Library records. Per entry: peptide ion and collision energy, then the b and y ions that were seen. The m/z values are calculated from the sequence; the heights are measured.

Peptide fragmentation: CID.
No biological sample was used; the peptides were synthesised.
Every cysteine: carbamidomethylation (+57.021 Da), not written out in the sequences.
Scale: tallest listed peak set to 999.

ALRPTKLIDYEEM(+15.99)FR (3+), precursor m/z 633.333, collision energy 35
[322.187,77] <y2>
[341.230,230] <b3>
[390.758,461] <b7 2+>
[438.282,38] <b4>
[447.300,500] <b8 2+>
[469.223,154] <y3>
[504.814,692] <b9 2+>
[539.330,115] <b5>
[559.745,77] <y8 2+>
[586.345,115] <b10 2+>
[598.265,423] <y4>
[616.287,77] <y9 2+>
[650.867,115] <b11 2+>
[667.425,500] <b6>
[715.388,77] <b12 2+>
[727.308,461] <y5>
[779.385,115] <y12 2+>
[780.509,384] <b7>
[862.440,38] <b14 2+>
[890.371,999] <y6>
[893.593,77] <b8>
[1005.398,845] <y7>
[1008.620,77] <b9>
[1118.482,192] <y8>

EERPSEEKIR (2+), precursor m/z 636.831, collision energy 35
[415.194,95] <b3>
[416.298,159] <y3>
[507.788,333] <y8 2+>
[545.341,143] <y4>
[549.775,16] <b9 2+>
[572.309,999] <y9 2+>
[599.278,32] <b5>
[728.321,111] <b6>
[761.415,16] <y6>
[857.364,111] <b7>
[858.468,412] <y7>
[985.458,48] <b8>
[1098.543,79] <b9>

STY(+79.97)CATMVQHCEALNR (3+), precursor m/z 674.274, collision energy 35
[289.162,10] <y2>
[402.246,20] <y3>
[432.117,40] <b3>
[450.211,80] <y7 2+>
[473.283,60] <y4>
[514.241,50] <y8 2+>
[563.775,360] <y9 2+>
[592.147,50] <b4>
[602.326,60] <y5>
[629.295,230] <y10 2+>
[630.233,80] <b10 2+>
[679.819,50] <y11 2+>
[710.248,20] <b11 2+>
[715.337,320] <y12 2+>
[762.356,90] <y6>
[764.232,40] <b6>
[774.769,30] <b12 2+>
[795.353,500] <y13 2+>
[866.830,30] <b14 2+>
[895.273,40] <b7>
[899.415,80] <y7>
[916.868,999] <y14 2+>
[994.341,10] <b8>
[1027.474,20] <y8>
[1122.400,10] <b9>

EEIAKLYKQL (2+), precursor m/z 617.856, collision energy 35
[259.092,240] <b2>
[260.160,240] <y2>
[342.700,10] <b6 2+>
[372.177,110] <b3>
[388.255,240] <y3>
[396.753,60] <y6 2+>
[424.232,20] <b7 2+>
[432.271,50] <y7 2+>
[443.214,80] <b4>
[488.279,80] <b8 2+>
[488.813,490] <y8 2+>
[551.319,310] <y4>
[552.308,999] <b9 2+>
[553.334,210] <y9 2+>
[571.309,70] <b5>
[664.403,330] <y5>
[684.393,250] <b6>
[792.498,320] <y6>
[847.456,360] <b7>
[863.535,440] <y7>
[975.551,629] <b8>
[976.619,460] <y8>
[1103.609,10] <b9>

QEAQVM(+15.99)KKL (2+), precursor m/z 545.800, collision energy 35
[258.108,148] <b2>
[260.197,259] <y2>
[329.146,148] <b3>
[388.292,148] <y3>
[417.249,259] <y7 2+>
[457.204,37] <b4>
[480.253,999] <b8 2+>
[481.771,185] <y8 2+>
[535.327,148] <y4>
[634.396,185] <y5>
[703.308,74] <b6>
[762.454,74] <y6>
[831.403,111] <b7>
[833.491,407] <y7>

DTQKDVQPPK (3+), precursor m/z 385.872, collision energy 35
[147.113,50] <y1>
[171.113,50] <y3 2+>
[217.082,180] <b2>
[235.142,50] <y4 2+>
[244.166,80] <y2>
[284.676,70] <y5 2+>
[294.635,20] <b5 2+>
[341.218,999] <y3>
[342.190,220] <y6 2+>
[344.169,150] <b6 2+>
[345.140,50] <b3>
[406.237,130] <y7 2+>
[408.198,539] <b7 2+>
[456.725,80] <b8 2+>
[469.277,150] <y4>
[470.267,849] <y8 2+>
[473.235,10] <b4>
[505.251,70] <b9 2+>
[520.790,40] <y9 2+>
[568.345,20] <y5>
[588.262,70] <b5>
[687.331,90] <b6>
[815.389,10] <b7>

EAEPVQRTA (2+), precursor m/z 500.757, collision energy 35
[191.103,60] <y2>
[201.087,60] <b2>
[330.130,190] <b3>
[336.195,999] <y6 2+>
[347.204,480] <y3>
[400.717,190] <y7 2+>
[405.709,20] <b7 2+>
[427.182,10] <b4>
[436.235,20] <y8 2+>
[456.233,180] <b8 2+>
[475.262,390] <y4>
[526.251,20] <b5>
[574.331,50] <y5>
[654.309,110] <b6>
[671.383,769] <y6>
[800.426,70] <y7>
[810.410,20] <b7>

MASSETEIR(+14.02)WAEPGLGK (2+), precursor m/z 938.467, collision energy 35
[317.218,20] <y3>
[374.240,30] <y4>
[471.293,390] <y5>
[600.335,30] <y6>
[671.372,20] <y7>
[685.875,20] <y12 2+>
[736.282,10] <b7>
[750.396,10] <y13 2+>
[780.362,30] <b14 2+>
[793.912,30] <y14 2+>
[837.428,80] <y15 2+>
[849.366,20] <b8>
[857.452,50] <y8>
[865.414,40] <b16 2+>
[872.947,20] <y16 2+>
[1019.483,60] <b9>
[1027.568,70] <y9>
[1140.652,60] <y10>
[1205.562,40] <b10>
[1269.695,30] <y11>
[1276.599,160] <b11>
[1370.743,40] <y12>
[1405.642,999] <b12>
[1559.716,20] <b14>
[1672.800,80] <b15>
[1673.849,40] <y15>
[1729.821,30] <b16>

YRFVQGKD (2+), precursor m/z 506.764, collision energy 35
[262.140,60] <y2>
[283.658,20] <b4 2+>
[319.161,170] <y3>
[320.172,140] <b2>
[376.198,20] <b6 2+>
[425.233,20] <y7 2+>
[440.245,140] <b7 2+>
[447.220,80] <y4>
[467.240,70] <b3>
[546.288,20] <y5>
[566.309,480] <b4>
[693.357,80] <y6>
[694.367,999] <b5>
[751.389,609] <b6>
[879.484,40] <b7>

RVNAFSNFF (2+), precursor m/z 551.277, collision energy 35
[166.086,80] <y1>
[313.155,110] <y2>
[370.220,30] <b3>
[395.204,30] <b7 2+>
[427.198,30] <y3>
[441.257,60] <b4>
[468.738,999] <b8 2+>
[514.230,110] <y4>
[588.325,190] <b5>
[661.298,40] <y5>
[675.357,60] <b6>
[732.335,10] <y6>
[789.400,250] <b7>
[936.469,360] <b8>

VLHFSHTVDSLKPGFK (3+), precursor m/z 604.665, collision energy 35
[213.160,64] <b2>
[350.219,258] <b3>
[351.203,64] <y3>
[388.737,258] <y7 2+>
[411.716,193] <b7 2+>
[446.250,32] <y8 2+>
[448.255,226] <y4>
[461.251,97] <b8 2+>
[495.785,64] <y9 2+>
[497.287,64] <b4>
[518.764,193] <b9 2+>
[546.308,129] <y10 2+>
[562.280,226] <b10 2+>
[576.350,97] <y5>
[614.838,64] <y11 2+>
[658.354,290] <y12 2+>
[689.434,32] <y6>
[721.378,64] <b6>
[731.888,967] <y13 2+>
[776.466,129] <y7>
[800.418,999] <y14 2+>
[833.441,64] <b15 2+>
[856.960,64] <y15 2+>
[891.493,354] <y8>
[990.562,64] <y9>
[1036.521,64] <b9>